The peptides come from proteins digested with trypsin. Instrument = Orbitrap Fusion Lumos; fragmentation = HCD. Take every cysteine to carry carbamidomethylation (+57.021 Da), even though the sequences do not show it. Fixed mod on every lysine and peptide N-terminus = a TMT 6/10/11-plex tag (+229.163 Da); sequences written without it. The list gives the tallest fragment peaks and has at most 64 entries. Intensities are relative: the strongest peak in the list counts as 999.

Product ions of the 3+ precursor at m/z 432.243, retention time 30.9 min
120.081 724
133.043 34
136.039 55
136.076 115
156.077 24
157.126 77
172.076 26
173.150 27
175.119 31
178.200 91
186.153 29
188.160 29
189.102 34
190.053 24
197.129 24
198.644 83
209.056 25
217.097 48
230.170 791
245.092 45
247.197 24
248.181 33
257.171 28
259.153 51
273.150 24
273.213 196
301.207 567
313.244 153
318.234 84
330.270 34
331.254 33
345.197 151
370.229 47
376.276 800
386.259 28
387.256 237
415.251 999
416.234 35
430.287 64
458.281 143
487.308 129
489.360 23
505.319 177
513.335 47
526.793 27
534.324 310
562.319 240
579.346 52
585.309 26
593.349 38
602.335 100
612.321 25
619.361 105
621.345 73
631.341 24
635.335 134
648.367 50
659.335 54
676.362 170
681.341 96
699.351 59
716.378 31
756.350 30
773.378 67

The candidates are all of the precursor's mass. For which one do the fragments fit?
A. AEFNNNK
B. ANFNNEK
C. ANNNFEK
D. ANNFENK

Select B (ANFNNEK).

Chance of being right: 0.98
Labelled peaks: 120.081 is Imm-F | 230.170 is cleaved tag | 273.213 is a(1) | 301.207 is b(1) | 376.276 is y(1) | 387.256 is a(2) | 415.251 is b(2) | 487.308 is y(2)-18 | 505.319 is y(2) | 534.324 is a(3) | 562.319 is b(3) | 602.335 is y(3)-17 | 619.361 is y(3) | 648.367 is a(4) | 659.335 is b(4)-17 | 676.362 is b(4) | 716.378 is y(4)-17 | 773.378 is b(5)-17